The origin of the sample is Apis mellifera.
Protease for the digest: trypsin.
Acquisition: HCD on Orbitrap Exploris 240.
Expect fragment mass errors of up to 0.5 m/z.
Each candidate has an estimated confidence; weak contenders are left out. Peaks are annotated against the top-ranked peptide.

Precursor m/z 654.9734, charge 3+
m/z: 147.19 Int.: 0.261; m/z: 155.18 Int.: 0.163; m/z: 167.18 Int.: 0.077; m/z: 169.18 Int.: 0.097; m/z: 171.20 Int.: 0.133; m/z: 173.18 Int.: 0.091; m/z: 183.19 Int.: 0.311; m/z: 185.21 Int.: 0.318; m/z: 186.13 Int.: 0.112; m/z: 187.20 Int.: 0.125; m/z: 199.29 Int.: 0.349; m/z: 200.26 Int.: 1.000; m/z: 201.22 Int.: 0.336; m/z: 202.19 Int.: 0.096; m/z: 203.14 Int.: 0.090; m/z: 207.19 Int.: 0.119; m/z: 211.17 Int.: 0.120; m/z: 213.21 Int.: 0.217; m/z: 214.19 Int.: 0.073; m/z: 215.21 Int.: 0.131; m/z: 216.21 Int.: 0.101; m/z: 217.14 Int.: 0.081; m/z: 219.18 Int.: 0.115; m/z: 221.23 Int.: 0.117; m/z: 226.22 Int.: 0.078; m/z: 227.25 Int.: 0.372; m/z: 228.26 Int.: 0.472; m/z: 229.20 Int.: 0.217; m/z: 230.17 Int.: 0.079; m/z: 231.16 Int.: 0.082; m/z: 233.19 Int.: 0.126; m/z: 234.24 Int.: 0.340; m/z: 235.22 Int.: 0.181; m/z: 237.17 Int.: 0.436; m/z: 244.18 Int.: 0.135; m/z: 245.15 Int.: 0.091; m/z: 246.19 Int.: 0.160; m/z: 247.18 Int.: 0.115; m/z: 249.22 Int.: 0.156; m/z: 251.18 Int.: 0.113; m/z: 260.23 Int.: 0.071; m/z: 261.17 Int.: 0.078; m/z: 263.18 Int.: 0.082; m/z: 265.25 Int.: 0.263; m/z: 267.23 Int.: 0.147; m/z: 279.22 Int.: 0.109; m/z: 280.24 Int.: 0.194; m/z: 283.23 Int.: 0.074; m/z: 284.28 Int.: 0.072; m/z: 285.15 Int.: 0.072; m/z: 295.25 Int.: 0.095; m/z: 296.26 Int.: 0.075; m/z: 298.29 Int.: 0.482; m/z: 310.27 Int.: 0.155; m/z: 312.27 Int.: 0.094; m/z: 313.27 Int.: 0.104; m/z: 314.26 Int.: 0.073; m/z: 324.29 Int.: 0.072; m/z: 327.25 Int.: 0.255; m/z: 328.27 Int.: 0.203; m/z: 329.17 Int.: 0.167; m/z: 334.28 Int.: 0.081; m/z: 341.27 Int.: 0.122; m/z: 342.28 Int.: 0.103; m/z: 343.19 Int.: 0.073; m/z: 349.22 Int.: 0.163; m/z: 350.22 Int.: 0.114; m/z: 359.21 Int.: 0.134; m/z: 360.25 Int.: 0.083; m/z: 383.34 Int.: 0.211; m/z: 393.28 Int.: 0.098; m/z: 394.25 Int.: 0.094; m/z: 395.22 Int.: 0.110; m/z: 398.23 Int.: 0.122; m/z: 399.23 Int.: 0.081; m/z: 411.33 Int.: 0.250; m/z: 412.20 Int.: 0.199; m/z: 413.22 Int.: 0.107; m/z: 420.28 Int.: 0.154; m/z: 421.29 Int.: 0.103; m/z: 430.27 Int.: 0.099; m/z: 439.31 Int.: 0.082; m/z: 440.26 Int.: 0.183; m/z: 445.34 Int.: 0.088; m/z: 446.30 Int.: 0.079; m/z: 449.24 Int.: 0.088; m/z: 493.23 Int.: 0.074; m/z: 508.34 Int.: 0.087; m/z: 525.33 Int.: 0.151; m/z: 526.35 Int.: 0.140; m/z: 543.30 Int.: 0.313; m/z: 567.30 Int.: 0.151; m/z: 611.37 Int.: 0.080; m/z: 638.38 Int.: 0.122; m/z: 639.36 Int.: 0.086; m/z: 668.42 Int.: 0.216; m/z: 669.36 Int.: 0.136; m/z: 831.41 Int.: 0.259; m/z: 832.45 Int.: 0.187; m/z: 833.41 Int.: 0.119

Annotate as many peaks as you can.
ion	m/z
y1 +K	147.19
y2 +S	234.24
y3 +D	349.22
y4 +A	420.28
y5 +F	567.30
y6 +T	668.42
y7 +Y	831.41
b2 +NI	228.26
b3 +V	327.25
b4 +A	398.23
b3-17	310.27
a2	200.26

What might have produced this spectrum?
NIVAYDQDNVYTFADSK
Reliability: almost certain

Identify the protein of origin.
Apolipophorins (LOC408961, A0A7M7SQ18), residues 3263 to 3279.

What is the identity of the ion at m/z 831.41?
m/z 831.41, ion y7, the last 7 residues (YTFADSK), charge 1+.

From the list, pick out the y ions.
y1, y2, y3, y4, y5, y6 and y7.